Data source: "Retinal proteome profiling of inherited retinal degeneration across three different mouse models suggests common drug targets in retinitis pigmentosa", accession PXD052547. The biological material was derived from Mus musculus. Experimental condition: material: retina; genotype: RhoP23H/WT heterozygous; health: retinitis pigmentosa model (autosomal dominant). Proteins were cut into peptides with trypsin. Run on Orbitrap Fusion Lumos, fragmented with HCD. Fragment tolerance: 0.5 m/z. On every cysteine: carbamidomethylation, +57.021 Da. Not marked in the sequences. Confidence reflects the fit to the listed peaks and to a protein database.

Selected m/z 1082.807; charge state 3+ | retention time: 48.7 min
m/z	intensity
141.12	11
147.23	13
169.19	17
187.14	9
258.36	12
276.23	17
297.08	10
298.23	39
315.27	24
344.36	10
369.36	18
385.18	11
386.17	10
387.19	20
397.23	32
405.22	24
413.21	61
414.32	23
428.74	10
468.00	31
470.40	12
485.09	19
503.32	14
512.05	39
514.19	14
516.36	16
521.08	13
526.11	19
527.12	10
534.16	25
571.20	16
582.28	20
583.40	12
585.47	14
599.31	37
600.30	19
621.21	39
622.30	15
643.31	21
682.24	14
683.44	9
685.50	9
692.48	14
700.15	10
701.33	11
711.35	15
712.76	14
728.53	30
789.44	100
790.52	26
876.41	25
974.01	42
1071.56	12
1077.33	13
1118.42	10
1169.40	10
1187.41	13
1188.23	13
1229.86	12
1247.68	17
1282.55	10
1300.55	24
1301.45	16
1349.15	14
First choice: QADVADQQTTELPAEN[Deamidated]GETENQSPASEEEK
How sure: 0.95
Mods: deamidation on N16; Elemental formula: C130H204N36O61; Source protein: Non-histone chromosomal protein HMG-14 (Hmgn1, P18608); Species: Mus musculus; Neutral mass: 3245.399 Da; Residues the ladder does not order: Q1-D3, V4-A5, D6-Q7, Q8-L12, P13-T19, N21-Q22
Interpreted peaks:
141.12	11	?
147.23	13	y1
169.19	17	?
187.14	9	?
258.36	12	?
276.23	17	y2
297.08	10	b3-H2O
298.23	39	?
315.27	24	b3
344.36	10	?
369.36	18	?
385.18	11	?
386.17	10	?
387.19	20	y3-H2O
397.23	32	b4-NH3
405.22	24	y3
413.21	61	?
414.32	23	?
428.74	10	?
468.00	31	?
470.40	12	?
485.09	19	b5
503.32	14	?
512.05	39	?
514.19	14	?
516.36	16	?
521.08	13	?
526.11	19	?
527.12	10	?
534.16	25	y4
571.20	16	?
582.28	20	b6-H2O
583.40	12	?
585.47	14	?
599.31	37	?
600.30	19	?
621.21	39	y5
622.30	15	y5 isotope
643.31	21	?
682.24	14	?
683.44	9	?
685.50	9	?
692.48	14	y6
700.15	10	?
701.33	11	?
711.35	15	b7-NH3
712.76	14	?
728.53	30	b7
789.44	100	y7
790.52	26	y7 isotope
876.41	25	y8
974.01	42	y18++
1071.56	12	?
1077.33	13	?
1118.42	10	y10
1169.40	10	?
1187.41	13	?
1188.23	13	?
1229.86	12	b23++
1247.68	17	y11
1282.55	10	b12-H2O
1300.55	24	b12
1301.45	16	b12 isotope
1349.15	14	?